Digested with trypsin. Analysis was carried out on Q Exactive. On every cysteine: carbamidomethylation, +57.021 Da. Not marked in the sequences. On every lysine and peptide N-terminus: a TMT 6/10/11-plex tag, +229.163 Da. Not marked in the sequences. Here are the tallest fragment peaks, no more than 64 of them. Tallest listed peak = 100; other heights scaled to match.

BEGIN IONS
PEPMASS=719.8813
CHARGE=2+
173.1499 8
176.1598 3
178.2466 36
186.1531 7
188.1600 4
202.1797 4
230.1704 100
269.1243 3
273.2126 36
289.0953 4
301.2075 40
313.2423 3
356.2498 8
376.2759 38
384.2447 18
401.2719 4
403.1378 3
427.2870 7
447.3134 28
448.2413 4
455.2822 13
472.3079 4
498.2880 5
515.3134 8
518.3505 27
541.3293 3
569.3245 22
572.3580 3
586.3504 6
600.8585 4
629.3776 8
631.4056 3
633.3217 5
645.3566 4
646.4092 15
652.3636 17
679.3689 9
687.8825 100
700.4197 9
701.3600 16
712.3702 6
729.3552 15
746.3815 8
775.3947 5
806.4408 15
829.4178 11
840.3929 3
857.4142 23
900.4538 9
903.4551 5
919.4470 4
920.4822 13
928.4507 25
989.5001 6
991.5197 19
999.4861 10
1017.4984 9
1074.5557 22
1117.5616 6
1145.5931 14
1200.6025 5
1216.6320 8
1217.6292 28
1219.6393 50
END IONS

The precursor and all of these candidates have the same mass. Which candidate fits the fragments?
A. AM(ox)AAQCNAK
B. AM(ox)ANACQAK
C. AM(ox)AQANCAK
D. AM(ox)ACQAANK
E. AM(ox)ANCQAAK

E, sequence AM(ox)ANCQAAK. Number of matched b and y ions: 6 for A, 8 for B, 6 for C, 5 for D and 10 for E.

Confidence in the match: high
Annotation: 376.2759 is y1; 447.3134 is y2; 518.3505 is y3; 646.4092 is y4; 806.4408 is y5; 920.4822 is y6; 991.5197 is y7; 301.2075 is b1; 448.2413 is b2; 633.3217 is b4; 629.3776 is y4-NH3; 903.4551 is y6-NH3; 1074.5557 is y8-CH4SO; 384.2447 is b2-CH4SO; 455.2822 is b3-CH4SO; 569.3245 is b4-CH4SO; 729.3552 is b5-CH4SO; 857.4142 is b6-CH4SO; 928.4507 is b7-CH4SO; 999.4861 is b8-CH4SO; 273.2126 is a1; 687.8825 is precursor-CH4SO^2; 403.1378 is internal NCQ; 230.1704 is tag ion